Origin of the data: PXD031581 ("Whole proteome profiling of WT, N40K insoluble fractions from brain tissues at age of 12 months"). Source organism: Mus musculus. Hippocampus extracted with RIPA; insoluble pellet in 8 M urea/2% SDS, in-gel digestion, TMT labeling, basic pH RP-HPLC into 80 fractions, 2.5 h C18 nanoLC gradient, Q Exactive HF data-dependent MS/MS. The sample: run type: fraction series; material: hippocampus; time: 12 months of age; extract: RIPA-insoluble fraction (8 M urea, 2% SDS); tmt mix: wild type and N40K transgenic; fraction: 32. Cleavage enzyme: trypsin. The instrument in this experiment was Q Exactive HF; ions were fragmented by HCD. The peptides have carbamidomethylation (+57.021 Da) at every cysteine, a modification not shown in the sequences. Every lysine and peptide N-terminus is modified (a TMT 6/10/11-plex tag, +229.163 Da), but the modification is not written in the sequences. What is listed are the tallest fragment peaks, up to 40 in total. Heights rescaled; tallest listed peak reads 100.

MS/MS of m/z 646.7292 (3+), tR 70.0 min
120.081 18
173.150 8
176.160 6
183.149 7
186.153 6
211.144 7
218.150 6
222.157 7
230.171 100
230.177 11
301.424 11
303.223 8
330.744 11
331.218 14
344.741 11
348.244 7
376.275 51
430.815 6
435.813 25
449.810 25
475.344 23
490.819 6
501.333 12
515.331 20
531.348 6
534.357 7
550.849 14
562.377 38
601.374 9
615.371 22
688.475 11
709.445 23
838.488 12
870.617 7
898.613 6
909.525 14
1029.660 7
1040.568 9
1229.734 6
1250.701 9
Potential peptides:
  TKPLMAEFSVK (prob. 99%)
Mods: only the fixed ones
Formula: C81[13C]12H155N16[15N]3O22S
Precursor error: +1.5 ppm
Cleavages seen: 9 of 10
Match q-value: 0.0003
What each peak is: 120.081 (F immonium), 183.149 (internal PL-CO), 211.144 (internal PL), 230.171 (cleaved tag), 303.223 (a1), 331.218 (b1), 344.741 (b2++), 376.275 (y1), 449.810 (b4++), 475.344 (y2), 515.331 (b5++), 550.849 (b6++), 562.377 (y3), 615.371 (b7++), 688.475 (b2), 709.445 (y4), 838.488 (y5), 870.617 (a4), 898.613 (b4), 909.525 (y6), 1029.660 (b5), 1040.568 (y7), 1229.734 (b7), 1250.701 (y9)